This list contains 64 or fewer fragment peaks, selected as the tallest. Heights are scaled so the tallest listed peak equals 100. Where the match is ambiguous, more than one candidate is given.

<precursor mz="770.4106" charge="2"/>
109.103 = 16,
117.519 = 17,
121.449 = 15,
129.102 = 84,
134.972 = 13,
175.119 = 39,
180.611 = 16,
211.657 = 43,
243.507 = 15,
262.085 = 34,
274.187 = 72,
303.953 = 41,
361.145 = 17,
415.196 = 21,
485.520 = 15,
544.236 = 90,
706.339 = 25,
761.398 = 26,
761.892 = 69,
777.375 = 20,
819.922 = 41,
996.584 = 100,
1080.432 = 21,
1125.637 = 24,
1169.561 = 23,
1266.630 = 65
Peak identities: 175.119 (y1 +R), 274.187 (y2 +V), 996.584 (y9), 415.196 (b3 +REE), 544.236 (b4 +E), 1266.630 (b11), 761.398 (precursor-H2O++), 761.892 (precursor-NH3++)
Peptide: REEEPPAKVTEVR [strong]
Elemental formula: C65H110N20O23; Precursor mass error: +0.9 ppm; Bonds covered: 4 of 12; From protein: Titin (Ttn, A2ASS6); Location: 10557-10569; Protein's organism: Mus musculus; Precursor neutral mass: 1538.807 Da

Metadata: The analysed material came from Mus musculus. The study examines brain proteome changes in a creatine transporter (Slc6a8) knockout mouse model of creatine transporter deficiency and the effect of intranasal dodecyl creatine ester treatment. Label-free proteomics was done on cortex, hippocampus, cerebellum, brain stem and muscle from wild-type, vehicle-treated knockout and treated knockout mice (8 per group). This run set holds vehicle-treated knockout and wild-type mice. Proteolysis: trypsin. Instrument: Q Exactive HF; fragmentation: HCD.